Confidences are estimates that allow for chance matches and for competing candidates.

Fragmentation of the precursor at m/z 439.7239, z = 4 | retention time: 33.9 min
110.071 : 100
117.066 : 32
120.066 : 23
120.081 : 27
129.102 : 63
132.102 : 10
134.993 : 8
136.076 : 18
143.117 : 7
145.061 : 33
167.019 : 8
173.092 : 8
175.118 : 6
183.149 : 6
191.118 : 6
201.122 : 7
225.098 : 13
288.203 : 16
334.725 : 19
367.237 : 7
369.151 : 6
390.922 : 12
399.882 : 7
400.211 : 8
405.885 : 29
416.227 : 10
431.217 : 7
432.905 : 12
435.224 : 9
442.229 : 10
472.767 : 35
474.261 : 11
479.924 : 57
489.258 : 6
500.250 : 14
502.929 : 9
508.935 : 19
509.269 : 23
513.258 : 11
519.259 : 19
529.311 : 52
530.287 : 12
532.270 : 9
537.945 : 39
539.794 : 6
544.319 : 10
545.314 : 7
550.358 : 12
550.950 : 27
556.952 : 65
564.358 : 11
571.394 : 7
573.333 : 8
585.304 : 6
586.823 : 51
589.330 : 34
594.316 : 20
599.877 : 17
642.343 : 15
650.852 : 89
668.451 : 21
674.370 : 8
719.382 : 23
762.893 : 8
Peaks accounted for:
y1 132.102
y2 288.203
y5 573.333
y8 2+ 472.767
y9 2+ 529.311
y10 2+ 586.823
y11 2+ 650.852
y12 2+ 719.382
y12 3+ 479.924
y13 2+ 762.893
y13 3+ 508.935
y14 3+ 537.945
y15 3+ 556.952
b2 145.061
y11-NH3 2+ 642.343
a2 117.066
precursor-H2O 4+ 435.224
int. LS 201.122
int. SH 225.098
int. GSSH 369.151
immonium H 110.071
y13 3+ M+1 509.269
Proposed peptide: SGSSHQDLSQRVADRL
How sure: almost certain
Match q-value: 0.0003; From protein: Ribose-phosphate pyrophosphokinase 2 (PRPS2, P11908); Protein positions: 8-23; Observed mass: 1754.866 Da; Stretches of unproven order: S9-R11, V12-D14

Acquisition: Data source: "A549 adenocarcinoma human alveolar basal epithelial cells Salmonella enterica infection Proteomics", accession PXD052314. The study covers Escherichia coli and Homo sapiens. Conditions of this sample: strain: A549; material: cells. The peptides were not produced by a protease digestion step. The instrument in this experiment was Orbitrap Exploris 480; ions were fragmented by HCD.